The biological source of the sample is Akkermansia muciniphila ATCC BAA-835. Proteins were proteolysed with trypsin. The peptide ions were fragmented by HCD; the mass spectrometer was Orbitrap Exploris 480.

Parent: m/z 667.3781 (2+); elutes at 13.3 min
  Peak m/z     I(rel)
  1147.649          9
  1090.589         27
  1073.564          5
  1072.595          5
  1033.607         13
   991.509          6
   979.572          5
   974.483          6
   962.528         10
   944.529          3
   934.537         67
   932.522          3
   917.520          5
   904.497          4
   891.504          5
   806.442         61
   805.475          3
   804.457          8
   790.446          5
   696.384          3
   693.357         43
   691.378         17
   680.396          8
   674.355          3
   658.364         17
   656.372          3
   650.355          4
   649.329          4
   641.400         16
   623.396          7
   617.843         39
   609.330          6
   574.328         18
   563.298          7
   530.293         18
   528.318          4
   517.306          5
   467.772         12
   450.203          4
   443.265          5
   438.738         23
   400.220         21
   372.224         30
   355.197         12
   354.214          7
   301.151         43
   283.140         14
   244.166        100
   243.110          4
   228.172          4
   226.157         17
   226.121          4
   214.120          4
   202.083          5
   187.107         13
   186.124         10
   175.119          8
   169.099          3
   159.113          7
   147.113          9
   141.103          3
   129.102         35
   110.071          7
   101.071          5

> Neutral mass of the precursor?
1332.742 Da, the result of (m/z minus 1.00728) times 2.

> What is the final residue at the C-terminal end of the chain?
Lysine (K)

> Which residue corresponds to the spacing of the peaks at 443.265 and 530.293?
A residue mass of 87.032, that of serine (S), matches the observed gap of 87.028.

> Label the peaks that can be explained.
147.113	y1
244.166	y2
372.224	y3
443.265	y4
530.293	y5
693.357	y6
806.442	y7
934.537	y8
467.772	y8++
1033.607	y9
517.306	y9++
1147.649	y10
574.328	y10++
617.843	y11++
187.107	b2
301.151	b3
400.220	b4
528.318	b5
641.400	b6
804.457	b7
962.528	b9
1090.589	b10
129.102	y1-H2O
226.157	y2-H2O
354.214	y3-H2O
355.197	y3-NH3
609.330	y11-NH3++
169.099	b2-H2O
283.140	b3-H2O
944.529	b9-H2O
1073.564	b10-NH3
159.113	a2
186.124	int NV-CO
202.083	int SN
214.120	int NV
228.172	int VK
101.071	imm Q

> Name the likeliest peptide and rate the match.
VSNVKLYSAQPK
Probability correct: 99%